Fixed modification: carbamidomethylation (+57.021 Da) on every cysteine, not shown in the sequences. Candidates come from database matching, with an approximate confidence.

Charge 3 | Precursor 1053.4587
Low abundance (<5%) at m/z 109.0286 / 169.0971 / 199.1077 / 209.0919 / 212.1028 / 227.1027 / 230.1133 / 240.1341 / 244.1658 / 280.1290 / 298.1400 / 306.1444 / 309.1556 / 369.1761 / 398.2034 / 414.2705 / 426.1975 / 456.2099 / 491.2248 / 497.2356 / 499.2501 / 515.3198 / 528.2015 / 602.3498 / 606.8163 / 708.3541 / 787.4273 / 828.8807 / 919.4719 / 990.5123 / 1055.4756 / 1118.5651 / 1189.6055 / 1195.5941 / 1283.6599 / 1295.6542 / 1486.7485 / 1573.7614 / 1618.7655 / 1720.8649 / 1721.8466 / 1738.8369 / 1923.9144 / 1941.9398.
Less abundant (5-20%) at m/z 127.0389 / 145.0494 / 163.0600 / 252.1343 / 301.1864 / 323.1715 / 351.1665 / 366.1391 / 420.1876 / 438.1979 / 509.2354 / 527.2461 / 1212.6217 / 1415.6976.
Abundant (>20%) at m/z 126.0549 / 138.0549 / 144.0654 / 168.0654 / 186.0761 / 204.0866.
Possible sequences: no confident match
Precursor neutral mass: 3157.354 Da

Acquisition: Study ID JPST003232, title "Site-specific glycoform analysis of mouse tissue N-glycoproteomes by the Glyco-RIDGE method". The sample derives from Mus musculus. Tissue proteins digested, glycopeptides enriched and desialylated (sialidase), optionally fractionated on ODS; analysed on monolithic column nanoLC with LTQ Orbitrap Velos, data-dependent HCD. Recorded for this sample: material: pancreas. Protein digestion was performed with trypsin. Data were collected on LTQ Orbitrap Velos.